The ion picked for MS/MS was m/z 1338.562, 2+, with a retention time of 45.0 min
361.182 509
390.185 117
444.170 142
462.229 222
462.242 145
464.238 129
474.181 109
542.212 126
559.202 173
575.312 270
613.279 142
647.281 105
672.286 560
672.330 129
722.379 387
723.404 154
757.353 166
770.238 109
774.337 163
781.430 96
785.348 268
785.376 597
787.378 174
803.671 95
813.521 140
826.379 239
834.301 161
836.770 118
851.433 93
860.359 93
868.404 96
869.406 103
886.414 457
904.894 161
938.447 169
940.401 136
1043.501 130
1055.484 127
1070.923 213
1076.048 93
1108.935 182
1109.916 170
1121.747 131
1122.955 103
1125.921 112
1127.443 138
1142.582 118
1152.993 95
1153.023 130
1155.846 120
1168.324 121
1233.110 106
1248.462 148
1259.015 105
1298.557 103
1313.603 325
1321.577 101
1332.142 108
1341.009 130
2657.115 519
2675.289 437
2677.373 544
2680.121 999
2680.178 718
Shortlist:
#1 DADAADLITSDC(cam)DPYDSEFITGER, firm, 99%
Formula: C111H166N28O47S | Calculated mass: 2675.1181 Da | Neutral mass: 2675.109 Da | Order not fixed by the main ion series: D1-A5, S10-D13, P14-D16, G22-R24
Ion assignments: y3 (361.182) | b5 (444.170) | y4 (462.229) | b6 (559.202) | y5 (575.312) | b7 (672.286) | y6 (722.379) | b8 (785.376) | y7 (851.433) | b9-H2O (868.404) | b9-H2O iso1 (869.406) | b9 (886.414) | y8 (938.447) | y11 (1313.603)

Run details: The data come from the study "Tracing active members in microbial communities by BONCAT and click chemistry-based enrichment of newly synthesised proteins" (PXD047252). Organisms in this study: Saccharomyces cerevisiae and Escherichia coli str. K-12 substr. W3110. Sample details: extract: newly synthesised protein eluate (amino acid-blocked streptavidin beads). For digestion, trypsin was used. Spectra from Bruker Daltonics timsTOF series.